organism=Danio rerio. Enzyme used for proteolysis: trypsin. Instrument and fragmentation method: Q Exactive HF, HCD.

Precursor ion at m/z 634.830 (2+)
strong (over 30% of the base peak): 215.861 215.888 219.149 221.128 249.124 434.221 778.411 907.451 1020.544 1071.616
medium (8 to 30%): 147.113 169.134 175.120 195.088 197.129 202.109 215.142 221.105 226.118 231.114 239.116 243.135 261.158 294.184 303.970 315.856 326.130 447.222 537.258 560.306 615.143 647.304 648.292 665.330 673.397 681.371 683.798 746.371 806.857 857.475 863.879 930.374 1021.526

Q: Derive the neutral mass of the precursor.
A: Take the m/z, subtract 1.00728, multiply what remains by 2, and you get 1267.645 Da.

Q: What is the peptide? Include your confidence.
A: {"TFLEIQNEFK": "near certain"}

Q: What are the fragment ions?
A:
| m/z | ion |
|---|---|
| 147.113 | y1 +K |
| 294.184 | y2 +F |
| 537.258 | y4 +NE |
| 665.330 | y5 +Q |
| 778.411 | y6 +I |
| 907.451 | y7 +E |
| 1020.544 | y8 +L |
| 249.124 | b2 +TF |
| 647.304 | y5-18 |
| 648.292 | y5-17 |
| 231.114 | b2-18 |
| 221.128 | a2 |

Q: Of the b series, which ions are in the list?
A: b2.